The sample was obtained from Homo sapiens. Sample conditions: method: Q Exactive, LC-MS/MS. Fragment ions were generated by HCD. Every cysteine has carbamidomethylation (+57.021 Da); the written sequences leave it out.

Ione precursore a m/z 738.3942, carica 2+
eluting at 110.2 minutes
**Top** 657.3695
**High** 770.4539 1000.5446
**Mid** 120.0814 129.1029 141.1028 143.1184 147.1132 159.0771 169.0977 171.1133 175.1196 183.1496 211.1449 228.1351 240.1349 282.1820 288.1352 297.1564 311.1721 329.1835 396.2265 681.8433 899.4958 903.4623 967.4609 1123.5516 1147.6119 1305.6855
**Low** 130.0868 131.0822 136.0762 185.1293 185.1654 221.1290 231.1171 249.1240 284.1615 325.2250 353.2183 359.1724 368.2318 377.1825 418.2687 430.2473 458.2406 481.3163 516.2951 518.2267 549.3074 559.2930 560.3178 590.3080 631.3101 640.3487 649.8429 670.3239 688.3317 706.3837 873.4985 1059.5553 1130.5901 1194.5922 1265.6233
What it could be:
* AVGTFTEIPASNIR: 0.90
Modified residues: none | Elemental formula: C65H106N18O21 | Precursor error: -2.8 ppm | Matched intensity: 69% | Protein match: Pyruvate dehydrogenase protein X component, mitochondrial (PDHX, O00330) | Residues: 271-284 | Residues the ladder does not order: A1-V2, A10-I13
Peak identities: 657.37 = y6; 1000.54 = y9; 770.45 = y7; 143.12 = a2; 899.50 = y8; 171.11 = b2; 1147.61 = y10; 120.08 = imm F; 169.10 = internal PA; 211.14 = internal IP; 175.12 = y1; 183.15 = internal IP-CO; 311.17 = b4-H2O; 282.18 = internal IPA; 228.14 = b3; 329.18 = b4; 1305.69 = y12; 159.08 = internal GT; 141.10 = internal PA-CO; 458.24 = b5-H2O; 640.35 = y6-NH3; 688.33 = b7-H2O; 1130.59 = y10-NH3; 249.12 = internal TF; 221.13 = internal TF-CO; 559.29 = b6-H2O; 131.08 = internal GT-CO; 560.32 = y5